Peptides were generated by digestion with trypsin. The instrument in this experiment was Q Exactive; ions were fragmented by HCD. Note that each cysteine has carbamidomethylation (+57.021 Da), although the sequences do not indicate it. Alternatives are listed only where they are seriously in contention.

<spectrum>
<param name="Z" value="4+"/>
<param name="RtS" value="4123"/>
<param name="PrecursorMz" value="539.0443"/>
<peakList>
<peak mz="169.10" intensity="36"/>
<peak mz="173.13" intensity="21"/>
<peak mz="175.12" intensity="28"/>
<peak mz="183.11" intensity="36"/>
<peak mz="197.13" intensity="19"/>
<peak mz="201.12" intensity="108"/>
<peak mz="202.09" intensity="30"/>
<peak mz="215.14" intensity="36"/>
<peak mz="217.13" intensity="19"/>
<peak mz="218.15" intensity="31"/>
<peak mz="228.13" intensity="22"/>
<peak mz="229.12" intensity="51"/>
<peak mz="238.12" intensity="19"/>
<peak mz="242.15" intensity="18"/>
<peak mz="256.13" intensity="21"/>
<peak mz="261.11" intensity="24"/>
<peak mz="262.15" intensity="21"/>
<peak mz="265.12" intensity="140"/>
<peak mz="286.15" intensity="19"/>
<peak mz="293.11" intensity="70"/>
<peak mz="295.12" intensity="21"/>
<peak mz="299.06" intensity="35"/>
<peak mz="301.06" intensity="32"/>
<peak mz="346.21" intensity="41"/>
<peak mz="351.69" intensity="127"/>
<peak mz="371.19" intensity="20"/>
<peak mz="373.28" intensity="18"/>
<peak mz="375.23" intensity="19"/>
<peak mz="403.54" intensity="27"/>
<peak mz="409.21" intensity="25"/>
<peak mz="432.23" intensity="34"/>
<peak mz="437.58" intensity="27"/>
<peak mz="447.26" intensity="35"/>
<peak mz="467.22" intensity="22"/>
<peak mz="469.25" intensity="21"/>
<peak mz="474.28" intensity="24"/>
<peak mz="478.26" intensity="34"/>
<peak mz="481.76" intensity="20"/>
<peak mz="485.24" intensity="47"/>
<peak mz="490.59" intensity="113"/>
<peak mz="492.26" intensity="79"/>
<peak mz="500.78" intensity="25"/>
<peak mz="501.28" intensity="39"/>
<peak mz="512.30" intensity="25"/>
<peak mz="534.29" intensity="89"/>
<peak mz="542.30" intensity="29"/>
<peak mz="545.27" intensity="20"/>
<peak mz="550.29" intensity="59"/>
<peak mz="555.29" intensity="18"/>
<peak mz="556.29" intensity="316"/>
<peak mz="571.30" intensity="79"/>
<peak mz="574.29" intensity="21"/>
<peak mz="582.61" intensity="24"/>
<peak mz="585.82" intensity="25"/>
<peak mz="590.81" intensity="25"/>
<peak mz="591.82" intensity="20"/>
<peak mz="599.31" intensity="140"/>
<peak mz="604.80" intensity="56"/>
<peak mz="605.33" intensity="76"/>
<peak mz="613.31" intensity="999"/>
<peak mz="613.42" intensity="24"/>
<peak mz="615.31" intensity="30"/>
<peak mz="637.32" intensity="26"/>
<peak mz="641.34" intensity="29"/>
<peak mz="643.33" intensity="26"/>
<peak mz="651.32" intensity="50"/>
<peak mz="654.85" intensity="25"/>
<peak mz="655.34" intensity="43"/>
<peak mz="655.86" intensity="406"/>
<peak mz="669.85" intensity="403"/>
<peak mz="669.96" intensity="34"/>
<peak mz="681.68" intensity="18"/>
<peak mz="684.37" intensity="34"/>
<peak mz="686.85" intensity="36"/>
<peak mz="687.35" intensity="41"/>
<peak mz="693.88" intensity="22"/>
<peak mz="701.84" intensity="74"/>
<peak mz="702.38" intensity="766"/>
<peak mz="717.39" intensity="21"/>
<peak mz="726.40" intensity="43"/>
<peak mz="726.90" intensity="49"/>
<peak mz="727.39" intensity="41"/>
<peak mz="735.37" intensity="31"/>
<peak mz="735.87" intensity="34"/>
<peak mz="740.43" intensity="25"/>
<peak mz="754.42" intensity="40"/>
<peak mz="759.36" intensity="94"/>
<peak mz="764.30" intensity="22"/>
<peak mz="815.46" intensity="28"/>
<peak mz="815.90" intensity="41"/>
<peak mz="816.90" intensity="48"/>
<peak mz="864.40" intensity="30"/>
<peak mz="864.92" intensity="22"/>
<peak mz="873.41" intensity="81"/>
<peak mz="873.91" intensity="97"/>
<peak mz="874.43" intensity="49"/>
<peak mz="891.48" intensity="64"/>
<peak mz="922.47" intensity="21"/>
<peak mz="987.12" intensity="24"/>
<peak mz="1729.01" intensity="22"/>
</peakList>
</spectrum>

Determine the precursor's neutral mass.
The expression (m/z − 1.00728) × 4 evaluates to 2152.148 Da.

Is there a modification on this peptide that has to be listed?
No, none to report.

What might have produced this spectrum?
LWRDGRGAAQNIIPASTGAAK
Probability: 99%

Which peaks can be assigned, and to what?
218.15 y2, 346.21 y4, 447.26 y5, 534.29 y6, 605.33 y7, 702.38 y8, 351.69 y8++, 815.46 y9, 585.82 y12++, 571.30 b4, 286.15 b4++, 492.26 b9++, 556.29 b10++, 371.19 b10+++, 613.31 b11++, 409.21 b11+++, 669.85 b12++, 726.40 b13++, 201.12 y2-NH3, 684.37 y8-H2O, 754.42 y16-H2O++, 604.80 b11-NH3++, 717.39 b13-H2O++, 169.10 internal PA, 228.13 internal NI, 238.12 internal PAS-H2O, 256.13 internal PAS, 485.24 internal PASTGA, 726.90 b13++ iso1
Likely also present: YEIDLDTSDHAHLEHISR, charge 4, m/z 538.51; its peaks: 175.12 y1, 262.15 y2, 293.11 b2, 375.23 y3, 512.30 y4, 641.34 y5, 891.48 y7